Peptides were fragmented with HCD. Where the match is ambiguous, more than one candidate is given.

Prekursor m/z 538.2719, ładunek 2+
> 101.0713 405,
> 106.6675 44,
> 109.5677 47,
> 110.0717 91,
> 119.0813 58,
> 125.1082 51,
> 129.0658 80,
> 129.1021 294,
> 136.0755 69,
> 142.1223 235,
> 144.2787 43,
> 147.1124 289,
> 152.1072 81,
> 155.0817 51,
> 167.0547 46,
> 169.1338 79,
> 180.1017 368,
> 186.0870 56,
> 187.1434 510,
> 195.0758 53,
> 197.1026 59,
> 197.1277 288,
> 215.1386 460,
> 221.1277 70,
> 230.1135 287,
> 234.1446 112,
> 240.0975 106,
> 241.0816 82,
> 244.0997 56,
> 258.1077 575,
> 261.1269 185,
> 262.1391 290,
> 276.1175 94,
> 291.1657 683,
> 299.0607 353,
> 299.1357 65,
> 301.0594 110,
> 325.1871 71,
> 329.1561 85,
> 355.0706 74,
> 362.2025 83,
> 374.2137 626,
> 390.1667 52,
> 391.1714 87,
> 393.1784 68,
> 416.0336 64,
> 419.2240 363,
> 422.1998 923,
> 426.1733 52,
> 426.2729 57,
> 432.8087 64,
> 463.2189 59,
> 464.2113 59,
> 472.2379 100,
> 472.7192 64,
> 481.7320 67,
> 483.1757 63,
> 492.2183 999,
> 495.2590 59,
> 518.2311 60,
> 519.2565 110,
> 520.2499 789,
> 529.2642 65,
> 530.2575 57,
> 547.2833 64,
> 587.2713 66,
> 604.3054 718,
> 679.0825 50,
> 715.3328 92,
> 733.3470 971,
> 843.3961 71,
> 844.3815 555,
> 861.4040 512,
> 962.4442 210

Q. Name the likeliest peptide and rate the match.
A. LTQEGQGAGSK
Est. probability: 99%

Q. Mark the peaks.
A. Q immonium 101.0713; internal-GA 129.0658; y1-H2O 129.1021; y1 147.1124; internal-GQ 186.0870; a2 187.1434; b2-H2O 197.1277; b2 215.1386; internal-TQ 230.1135; y2 234.1446; internal-QE-H2O 240.0975; internal-QE 258.1077; y3 291.1657; b3-H2O 325.1871; y4 362.2025; y5 419.2240; y9-H2O²⁺ 422.1998; b4 472.2379; y10-H2O²⁺ 472.7192; y10²⁺ 481.7320; b5 529.2642; y6-NH3 530.2575; y6 547.2833; y7-NH3 587.2713; y7 604.3054; y8-H2O 715.3328; y8 733.3470; y9-H2O 843.3961; y9-NH3 844.3815; y9 861.4040; y10 962.4442

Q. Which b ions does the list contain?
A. b2, b4 and b5.

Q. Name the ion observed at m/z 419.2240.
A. m/z 419.2240 is labelled y5, which refers to the last 5 residues (GAGSK), charge 1+.

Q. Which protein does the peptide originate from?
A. Ephrin type-A receptor 2 (EPHA2, P29317), residues 510 to 520.

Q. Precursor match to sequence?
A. Computed m/z 538.2726, giving -1.2 ppm error.